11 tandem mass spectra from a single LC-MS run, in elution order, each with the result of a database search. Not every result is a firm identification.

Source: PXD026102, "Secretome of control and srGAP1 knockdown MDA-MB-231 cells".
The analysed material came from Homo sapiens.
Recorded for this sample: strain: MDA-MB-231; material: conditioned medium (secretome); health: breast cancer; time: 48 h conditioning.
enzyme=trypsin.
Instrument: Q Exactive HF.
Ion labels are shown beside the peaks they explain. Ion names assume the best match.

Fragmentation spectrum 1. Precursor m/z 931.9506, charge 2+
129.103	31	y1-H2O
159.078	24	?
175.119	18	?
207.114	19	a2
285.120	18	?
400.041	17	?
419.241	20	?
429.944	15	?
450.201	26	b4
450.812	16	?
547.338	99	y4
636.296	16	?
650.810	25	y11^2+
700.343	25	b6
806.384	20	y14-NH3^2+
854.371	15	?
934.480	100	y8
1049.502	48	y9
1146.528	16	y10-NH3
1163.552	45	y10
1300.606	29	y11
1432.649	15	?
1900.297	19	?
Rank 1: FSSQIHNN[Deamidated]GQSDFRPK, high

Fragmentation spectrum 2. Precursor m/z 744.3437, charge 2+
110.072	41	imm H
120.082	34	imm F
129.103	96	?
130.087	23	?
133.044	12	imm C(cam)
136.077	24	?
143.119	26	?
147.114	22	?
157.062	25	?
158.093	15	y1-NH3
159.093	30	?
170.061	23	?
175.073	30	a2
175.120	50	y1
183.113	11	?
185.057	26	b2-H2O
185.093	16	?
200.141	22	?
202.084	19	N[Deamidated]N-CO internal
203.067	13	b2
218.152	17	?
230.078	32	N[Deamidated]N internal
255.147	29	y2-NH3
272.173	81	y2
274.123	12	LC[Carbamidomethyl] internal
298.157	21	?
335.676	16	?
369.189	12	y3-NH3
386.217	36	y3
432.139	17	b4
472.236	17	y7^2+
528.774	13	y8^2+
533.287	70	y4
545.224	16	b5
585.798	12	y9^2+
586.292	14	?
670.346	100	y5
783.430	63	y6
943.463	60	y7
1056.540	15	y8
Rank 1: DSN[Deamidated]NLC[Carbamidomethyl]LHFNPR, high; else DSNN[Deamidated]LC[Carbamidomethyl]LHFNPR, very low

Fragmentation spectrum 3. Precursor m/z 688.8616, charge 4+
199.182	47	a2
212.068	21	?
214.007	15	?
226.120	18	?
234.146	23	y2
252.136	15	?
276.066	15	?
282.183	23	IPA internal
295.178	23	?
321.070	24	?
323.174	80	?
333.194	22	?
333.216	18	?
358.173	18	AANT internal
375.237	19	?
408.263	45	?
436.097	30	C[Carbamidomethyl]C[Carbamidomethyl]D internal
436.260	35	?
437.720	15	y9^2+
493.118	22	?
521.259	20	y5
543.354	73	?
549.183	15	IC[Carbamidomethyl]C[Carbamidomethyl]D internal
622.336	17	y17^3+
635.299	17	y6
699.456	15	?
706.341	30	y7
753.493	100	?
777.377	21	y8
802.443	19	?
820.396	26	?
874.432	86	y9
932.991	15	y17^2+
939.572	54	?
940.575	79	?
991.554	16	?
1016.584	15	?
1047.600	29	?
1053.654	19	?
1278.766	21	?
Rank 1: LIC[Carbamidomethyl]C[Carbamidomethyl]DILDVLDKH[Carbamidomethyl]LIPAANTGESK, very low; else LIC[Carbamidomethyl]C[Carbamidomethyl]DILDVLDK[Carbamidomethyl]HLIPAANTGESK, very low

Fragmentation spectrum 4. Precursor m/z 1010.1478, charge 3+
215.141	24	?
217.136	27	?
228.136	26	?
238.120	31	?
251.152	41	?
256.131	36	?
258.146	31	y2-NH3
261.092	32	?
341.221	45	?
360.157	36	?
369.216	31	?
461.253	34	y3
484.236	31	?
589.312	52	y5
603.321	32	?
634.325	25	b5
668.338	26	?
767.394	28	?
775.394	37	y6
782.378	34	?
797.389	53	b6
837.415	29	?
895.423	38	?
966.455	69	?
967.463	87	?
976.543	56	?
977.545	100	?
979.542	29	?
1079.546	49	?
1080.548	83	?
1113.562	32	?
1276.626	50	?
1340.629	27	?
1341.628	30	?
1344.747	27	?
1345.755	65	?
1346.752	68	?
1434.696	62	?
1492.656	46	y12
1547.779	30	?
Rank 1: [Carbamyl]-SFIKDYPVVSIEDPFDQDDWGAWQK, very low

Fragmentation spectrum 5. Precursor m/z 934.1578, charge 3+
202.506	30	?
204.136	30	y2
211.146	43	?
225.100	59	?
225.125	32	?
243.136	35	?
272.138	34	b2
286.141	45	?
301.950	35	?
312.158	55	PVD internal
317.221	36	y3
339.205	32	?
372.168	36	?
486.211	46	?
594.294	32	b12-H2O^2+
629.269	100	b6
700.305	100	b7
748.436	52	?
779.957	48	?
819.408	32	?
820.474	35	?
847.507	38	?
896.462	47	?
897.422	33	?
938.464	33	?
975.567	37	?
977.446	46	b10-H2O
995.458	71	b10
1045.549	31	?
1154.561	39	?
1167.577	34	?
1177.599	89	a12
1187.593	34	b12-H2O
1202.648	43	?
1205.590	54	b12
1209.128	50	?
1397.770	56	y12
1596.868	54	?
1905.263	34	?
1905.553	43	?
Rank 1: RN[Deamidated]GQGDAPPTPLPTPVDLELEWVLGK, high

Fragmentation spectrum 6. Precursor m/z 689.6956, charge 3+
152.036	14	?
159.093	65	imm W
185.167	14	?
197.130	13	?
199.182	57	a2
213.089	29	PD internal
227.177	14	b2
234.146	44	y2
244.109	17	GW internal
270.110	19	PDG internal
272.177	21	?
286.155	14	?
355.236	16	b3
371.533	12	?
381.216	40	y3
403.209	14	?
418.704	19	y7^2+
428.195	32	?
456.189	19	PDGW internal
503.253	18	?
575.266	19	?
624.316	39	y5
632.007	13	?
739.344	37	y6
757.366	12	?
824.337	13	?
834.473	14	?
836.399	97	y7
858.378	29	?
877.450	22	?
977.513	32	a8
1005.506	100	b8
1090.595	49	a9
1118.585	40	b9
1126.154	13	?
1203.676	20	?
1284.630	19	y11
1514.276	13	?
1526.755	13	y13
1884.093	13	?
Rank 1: IIQWLEAEIIPDGWFSK, carrying a sodium ion in place of a proton (+21.982 Da) at an undetermined site, high

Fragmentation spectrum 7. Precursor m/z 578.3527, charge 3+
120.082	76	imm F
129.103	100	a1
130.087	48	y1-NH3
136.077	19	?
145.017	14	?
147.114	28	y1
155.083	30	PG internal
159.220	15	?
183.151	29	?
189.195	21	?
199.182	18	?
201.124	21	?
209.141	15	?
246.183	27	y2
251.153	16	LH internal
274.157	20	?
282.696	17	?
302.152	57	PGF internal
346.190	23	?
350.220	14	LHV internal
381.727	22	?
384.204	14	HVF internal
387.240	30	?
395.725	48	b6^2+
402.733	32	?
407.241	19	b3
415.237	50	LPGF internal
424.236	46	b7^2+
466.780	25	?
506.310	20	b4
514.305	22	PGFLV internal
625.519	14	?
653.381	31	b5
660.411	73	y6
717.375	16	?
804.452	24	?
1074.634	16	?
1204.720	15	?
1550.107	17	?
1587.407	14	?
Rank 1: [Carbamyl]-ILHVFHGLLPGFLVK, moderate

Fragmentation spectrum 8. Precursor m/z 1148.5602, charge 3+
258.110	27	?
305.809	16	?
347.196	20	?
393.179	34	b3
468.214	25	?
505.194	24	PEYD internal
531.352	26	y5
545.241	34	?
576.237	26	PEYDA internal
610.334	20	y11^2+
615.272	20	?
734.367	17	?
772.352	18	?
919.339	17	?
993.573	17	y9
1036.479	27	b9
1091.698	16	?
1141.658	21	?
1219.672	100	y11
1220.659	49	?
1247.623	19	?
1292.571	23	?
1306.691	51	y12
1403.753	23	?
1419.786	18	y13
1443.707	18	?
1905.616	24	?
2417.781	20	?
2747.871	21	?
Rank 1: TQYMDGINIDIEQEVNC[Carbamidomethyl]LSPEYDALTALVK via the M+1 peak, low; else TQYMDGINIDIEQEVN[Deamidated]C[Carbamidomethyl]LSPEYDALTALVK, very low

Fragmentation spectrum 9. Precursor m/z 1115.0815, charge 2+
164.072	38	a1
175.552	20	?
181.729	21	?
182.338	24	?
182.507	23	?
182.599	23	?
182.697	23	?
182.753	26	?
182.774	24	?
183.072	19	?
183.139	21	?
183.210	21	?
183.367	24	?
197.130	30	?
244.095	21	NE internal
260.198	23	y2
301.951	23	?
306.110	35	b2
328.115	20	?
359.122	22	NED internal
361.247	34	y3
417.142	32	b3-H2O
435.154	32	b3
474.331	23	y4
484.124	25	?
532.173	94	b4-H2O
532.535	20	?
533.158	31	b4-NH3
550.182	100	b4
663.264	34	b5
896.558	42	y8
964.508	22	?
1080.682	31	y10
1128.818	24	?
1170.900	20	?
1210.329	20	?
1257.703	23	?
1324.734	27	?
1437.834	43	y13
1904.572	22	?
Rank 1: [Formyl]-YNEDLELEDAIHTAILTLK, moderate

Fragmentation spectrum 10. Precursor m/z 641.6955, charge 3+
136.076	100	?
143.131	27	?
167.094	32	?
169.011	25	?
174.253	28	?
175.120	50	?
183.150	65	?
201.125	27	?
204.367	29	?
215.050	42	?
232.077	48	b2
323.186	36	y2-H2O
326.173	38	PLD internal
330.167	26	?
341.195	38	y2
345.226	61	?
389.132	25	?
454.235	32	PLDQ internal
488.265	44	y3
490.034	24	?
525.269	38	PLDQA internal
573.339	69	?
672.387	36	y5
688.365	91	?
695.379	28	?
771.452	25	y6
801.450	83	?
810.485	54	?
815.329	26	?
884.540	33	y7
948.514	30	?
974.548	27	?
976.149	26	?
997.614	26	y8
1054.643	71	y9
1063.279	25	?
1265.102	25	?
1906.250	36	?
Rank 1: AC[Carbamidomethyl]PLDQAIGLLVAIFH[Carbamidomethyl]K, moderate

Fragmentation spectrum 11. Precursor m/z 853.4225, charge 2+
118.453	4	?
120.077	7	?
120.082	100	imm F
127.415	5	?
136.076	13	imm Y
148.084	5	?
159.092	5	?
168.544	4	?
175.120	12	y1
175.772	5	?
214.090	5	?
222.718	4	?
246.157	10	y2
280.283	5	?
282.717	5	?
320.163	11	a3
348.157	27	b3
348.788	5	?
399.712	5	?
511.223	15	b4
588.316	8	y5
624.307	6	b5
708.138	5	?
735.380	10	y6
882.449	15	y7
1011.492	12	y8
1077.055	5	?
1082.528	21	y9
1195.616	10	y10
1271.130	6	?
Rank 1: [Formyl]-TAFYLAEFFVNEAR, high